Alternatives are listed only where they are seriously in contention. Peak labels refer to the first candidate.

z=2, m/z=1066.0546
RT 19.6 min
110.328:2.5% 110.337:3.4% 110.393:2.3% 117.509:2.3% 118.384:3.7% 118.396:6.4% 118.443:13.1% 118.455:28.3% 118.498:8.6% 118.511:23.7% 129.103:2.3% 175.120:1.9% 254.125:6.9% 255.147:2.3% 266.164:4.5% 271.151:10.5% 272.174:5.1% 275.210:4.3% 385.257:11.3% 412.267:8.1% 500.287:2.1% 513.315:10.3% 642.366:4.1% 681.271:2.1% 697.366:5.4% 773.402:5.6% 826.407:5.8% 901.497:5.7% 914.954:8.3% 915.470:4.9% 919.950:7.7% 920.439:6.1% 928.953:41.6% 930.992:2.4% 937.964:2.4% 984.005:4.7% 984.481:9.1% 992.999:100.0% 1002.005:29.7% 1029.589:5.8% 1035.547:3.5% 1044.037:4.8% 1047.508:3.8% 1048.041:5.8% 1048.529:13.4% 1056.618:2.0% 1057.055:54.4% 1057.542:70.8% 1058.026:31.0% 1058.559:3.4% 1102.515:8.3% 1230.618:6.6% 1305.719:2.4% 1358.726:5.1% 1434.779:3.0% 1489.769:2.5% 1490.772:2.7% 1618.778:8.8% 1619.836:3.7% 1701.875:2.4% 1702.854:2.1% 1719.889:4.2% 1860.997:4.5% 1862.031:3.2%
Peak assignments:
b16^2+ 992.999
parent-17^2+ 1057.542
parent-18^2+ 1057.055
b15^2+ 928.953
b2 271.151
y4 513.315
b16-17^2+ 984.481
b13 1618.778
b9 1102.515
y3 412.267
b15-18^2+ 919.950
b2-17 254.125
b10 1230.618
b15-17^2+ 920.439
y8 1029.589
b7 826.407
y7 901.497
y6 773.402
b6 697.366
b11 1358.726
b16-18^2+ 984.005
int(HK) 266.164
y2 275.210
y5 642.366
b12 M+1 1490.772
b12 1489.769
y15^2+ 930.992
y10 1305.719
y1-18 129.103
Leading candidate: NRPSLEEFEKKMETHKK (prob. 99%)
Chemical formula: C92H151N27O29S
Calculated mass: 2130.0892 Da
Error: +2.6 ppm
Matched intensity: 62%
Backbone bonds with an ion: 11 of 16

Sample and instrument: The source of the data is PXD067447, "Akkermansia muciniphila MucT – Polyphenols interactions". Material from Akkermansia muciniphila ATCC BAA-835 was analysed. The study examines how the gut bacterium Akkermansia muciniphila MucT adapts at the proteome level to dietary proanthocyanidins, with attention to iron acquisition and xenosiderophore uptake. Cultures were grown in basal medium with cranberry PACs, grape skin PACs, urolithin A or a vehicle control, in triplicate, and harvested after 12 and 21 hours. Conditions of this sample: strain: MucT (ATCC BAA-835); material: cells; medium: basal medium; treatment: vehicle control; time: 21 h. For digestion, trypsin was used. Spectra were recorded on Orbitrap Exploris 480 using HCD fragmentation.